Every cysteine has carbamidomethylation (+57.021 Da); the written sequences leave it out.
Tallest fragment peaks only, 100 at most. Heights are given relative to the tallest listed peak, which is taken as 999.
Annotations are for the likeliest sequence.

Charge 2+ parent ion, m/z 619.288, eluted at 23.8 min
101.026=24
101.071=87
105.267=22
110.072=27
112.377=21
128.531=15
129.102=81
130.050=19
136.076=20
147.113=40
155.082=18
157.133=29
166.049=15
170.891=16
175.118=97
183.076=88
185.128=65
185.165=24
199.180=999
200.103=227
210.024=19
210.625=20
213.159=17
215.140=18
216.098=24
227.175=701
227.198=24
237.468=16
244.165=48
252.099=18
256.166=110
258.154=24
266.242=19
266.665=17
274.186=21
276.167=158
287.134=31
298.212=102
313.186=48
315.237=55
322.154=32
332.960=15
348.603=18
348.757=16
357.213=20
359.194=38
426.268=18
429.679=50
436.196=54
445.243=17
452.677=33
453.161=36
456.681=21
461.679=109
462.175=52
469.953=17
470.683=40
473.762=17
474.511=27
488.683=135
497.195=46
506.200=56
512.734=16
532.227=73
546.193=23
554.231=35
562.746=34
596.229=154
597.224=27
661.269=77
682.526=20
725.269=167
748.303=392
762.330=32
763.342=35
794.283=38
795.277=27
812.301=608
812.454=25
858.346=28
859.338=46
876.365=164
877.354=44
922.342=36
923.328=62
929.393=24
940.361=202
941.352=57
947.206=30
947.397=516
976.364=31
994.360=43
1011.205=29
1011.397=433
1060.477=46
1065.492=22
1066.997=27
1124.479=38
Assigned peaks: 175.12 y1 +R, 322.15 y2 +M[Oxidation], 436.20 y3 +N, 596.23 y4 +C, 725.27 y5 +E, 812.30 y6 +S, 940.36 y7 +Q, 470.68 y7^2, 1011.40 y8 +A, 506.20 y8^2, 1124.48 y9 +L, 562.75 y9^2, 227.18 b2 +LL, 298.21 b3 +A, 426.27 b4 +Q, 258.15 y2-CH4SO, 532.23 y4-CH4SO, 661.27 y5-CH4SO, 748.30 y6-CH4SO, 794.28 y6-H2O, 795.28 y6-NH3, 876.37 y7-CH4SO, 922.34 y7-H2O, 923.33 y7-NH3, 461.68 y7-H2O^2, 462.18 y7-NH3^2, 947.40 y8-CH4SO, 994.36 y8-NH3, 497.20 y8-H2O^2, 1060.48 y9-CH4SO, 554.23 y9-NH3^2, 199.18 a2, 157.13 int LA-CO, 185.13 int LA, 200.10 int AQ, 216.10 int QS, 287.13 int AQS, 313.19 int LAQ, 101.07 imm Q
Interpretation: LLAQSECNM[Oxidation]R - 0.99
Calculated mass: 1236.5591 Da | Explained intensity: 75% | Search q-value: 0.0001 | Observed mass: 1236.561 Da

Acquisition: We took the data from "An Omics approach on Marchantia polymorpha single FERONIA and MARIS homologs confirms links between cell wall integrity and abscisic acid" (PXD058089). The origin of the sample is Marchantia polymorpha. Conditions of this sample: run type: fraction series; material: thallus with rhizoids; pooled conditions: Tak-1, Tak-2, Mpfer-1, Mpmri-1; extract: strong cation exchange fractionation; fraction: SCX fraction 5. Enzymatic digestion was performed using trypsin. Setup: Q Exactive Plus, HCD.